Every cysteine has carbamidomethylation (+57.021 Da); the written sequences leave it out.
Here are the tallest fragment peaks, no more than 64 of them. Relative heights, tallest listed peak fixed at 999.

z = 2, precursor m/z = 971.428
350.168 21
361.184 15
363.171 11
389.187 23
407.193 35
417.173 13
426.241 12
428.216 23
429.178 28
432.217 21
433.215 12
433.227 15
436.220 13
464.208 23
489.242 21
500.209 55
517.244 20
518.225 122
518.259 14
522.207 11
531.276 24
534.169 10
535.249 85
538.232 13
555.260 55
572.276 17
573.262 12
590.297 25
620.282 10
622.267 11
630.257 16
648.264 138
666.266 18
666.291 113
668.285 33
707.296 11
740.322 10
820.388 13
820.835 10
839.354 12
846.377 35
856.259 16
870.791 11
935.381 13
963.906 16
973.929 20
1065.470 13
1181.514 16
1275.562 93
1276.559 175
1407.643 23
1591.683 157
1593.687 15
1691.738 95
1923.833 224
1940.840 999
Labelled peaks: 361.18 is y3 +GER | 432.22 is y4 +A | 1276.56 is y11 | 363.17 is b3 +QSF | 464.21 is b4 +T | 535.25 is b5 +A | 666.29 is b6 +M | 517.24 is b5-H2O | 518.23 is b5-NH3 | 436.22 is a4
Call: QSFTAMPWDDMTVAGER
Assignment confidence: 90%
Chemical formula: C83H124N22O28S2
Explained intensity: 19%
Bond coverage: 6 of 16
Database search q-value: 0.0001
Protein: Uncharacterized protein (Amuc_1875, B2UN78)
Position in protein: 43-59
Taxon: Akkermansia muciniphila
Observed mass: 1940.841 Da
Stretches of unproven order: Q1-F3, P7-V13, G15-R17
Probable co-eluting peptide: TFTPMELNMDGWGANEK, 2+, precursor 970.93. Ions: 350.17 is b3 | 518.26 is y5 | 820.39 is b7 | 1065.47 is b9 | 1591.68 is y14

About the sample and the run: Sample from Akkermansia muciniphila ATCC BAA-835. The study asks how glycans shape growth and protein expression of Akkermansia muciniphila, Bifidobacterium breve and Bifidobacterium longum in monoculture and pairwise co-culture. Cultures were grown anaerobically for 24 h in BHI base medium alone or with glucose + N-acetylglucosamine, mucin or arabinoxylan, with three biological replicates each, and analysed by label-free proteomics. Sample conditions: strain: ATCC BAA-835; treatment: monoculture; medium: BHI base medium; material: cell pellet; time: 24 h. Enzyme used for proteolysis: trypsin. Data acquired on timsTOF Pro.